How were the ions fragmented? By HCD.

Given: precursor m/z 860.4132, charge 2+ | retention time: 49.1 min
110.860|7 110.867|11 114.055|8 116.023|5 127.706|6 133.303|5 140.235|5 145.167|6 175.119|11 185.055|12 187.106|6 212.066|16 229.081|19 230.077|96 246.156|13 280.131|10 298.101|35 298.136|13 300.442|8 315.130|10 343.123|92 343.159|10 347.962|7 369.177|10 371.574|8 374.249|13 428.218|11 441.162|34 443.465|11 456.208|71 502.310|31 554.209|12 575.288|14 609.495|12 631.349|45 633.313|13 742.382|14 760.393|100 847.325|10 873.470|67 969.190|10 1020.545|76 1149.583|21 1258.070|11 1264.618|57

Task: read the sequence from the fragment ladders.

The neutral mass calculated from the precursor m/z 860.4132 and charge 2+ is 1718.812 Da.

y-ion series, C-terminus onward, starting at 19.018 (water plus a proton):
y1 175.119: +156.101 = R
y2 246.156: +71.037 = A
y3 374.249: +128.093 = K
y4 502.310: +128.061 = Q
y5 631.349: +129.039 = E
y6 760.393: +129.044 = E
y7 873.470: +113.077 = L/I
y8 1020.545: +147.075 = F
y9 1149.583: +129.038 = E
y10 1264.618: +115.035 = D
Delta mass, final y ion to intact peptide (MH+): 455.20 = a stretch of undetermined residues

b series, read from the N-terminus, beginning at a proton (1.007):
b1 114.055: +113.048 = A with the terminal +42.01
b2 229.081: +115.026 = D
b3 343.123: +114.042 = N
b4 456.208: +113.085 = L/I

(+42.01)-ADNLDEFIEEQKAR, calculated mass 1718.811 Da, is the peptide that was matched. The mass differences alone cannot distinguish L from I.

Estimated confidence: 99%
Peaks accounted for: [(175.119, "y1"), (246.156, "y2"), (374.249, "y3"), (502.310, "y4"), (631.349, "y5"), (760.393, "y6"), (873.470, "y7"), (1020.545, "y8"), (1149.583, "y9"), (1264.618, "y10"), (114.055, "b1"), (229.081, "b2"), (343.123, "b3"), (456.208, "b4"), (742.382, "y6-H2O"), (554.209, "b5-NH3"), (315.130, "a3"), (230.077, "int. DN"), (343.159, "int. DNL")]